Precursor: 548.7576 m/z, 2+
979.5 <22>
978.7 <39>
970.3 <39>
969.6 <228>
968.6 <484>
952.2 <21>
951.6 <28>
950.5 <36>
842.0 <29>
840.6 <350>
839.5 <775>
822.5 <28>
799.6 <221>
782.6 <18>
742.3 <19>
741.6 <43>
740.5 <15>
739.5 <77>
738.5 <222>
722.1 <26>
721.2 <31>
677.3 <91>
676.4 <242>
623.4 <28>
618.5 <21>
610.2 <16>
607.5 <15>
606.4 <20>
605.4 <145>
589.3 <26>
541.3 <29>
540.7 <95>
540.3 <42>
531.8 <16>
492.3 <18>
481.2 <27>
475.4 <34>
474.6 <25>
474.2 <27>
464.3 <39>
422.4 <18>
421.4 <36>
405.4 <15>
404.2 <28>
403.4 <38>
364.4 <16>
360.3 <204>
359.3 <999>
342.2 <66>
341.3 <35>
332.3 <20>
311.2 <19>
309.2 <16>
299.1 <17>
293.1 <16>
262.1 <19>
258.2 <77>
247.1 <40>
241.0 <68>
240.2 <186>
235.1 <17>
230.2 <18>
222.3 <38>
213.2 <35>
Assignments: y3+ 359.3; y6+ 676.4; y7+ 839.5; y8+ 968.6; b2+ 258.2; b3+ 421.4; b5+ 623.4; b6+ 738.5; y3-H2O+ 341.3; y3-NH3+ 342.2; y7-NH3+ 822.5; y8-H2O+ 950.5; b2-H2O+ 240.2; b3-H2O+ 403.4; b4-NH3+ 475.4; y5+ or b5-H2O+ 605.4; parent-NH3++ 540.7; y3+ iso1 360.3; y6+ iso1 677.3; b6+ iso1 739.5; y7+ iso1 840.6; y8+ iso1 969.6
Peptide: KEYAMDPSR 99%
PTMs: none; Theoretical neutral mass: 1095.5019 Da; Intensity explained: 78%; Bond coverage: 5 of 8; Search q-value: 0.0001; Order not fixed by the main ion series: A4-M5, P7-R9

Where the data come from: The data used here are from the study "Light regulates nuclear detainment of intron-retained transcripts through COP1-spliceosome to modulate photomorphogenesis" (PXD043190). The sample was prepared from Arabidopsis thaliana. Digestion protease: trypsin. Data were collected with HCD fragmentation on Orbitrap Fusion. The fragment scans are low resolution (about ±0.5 m/z).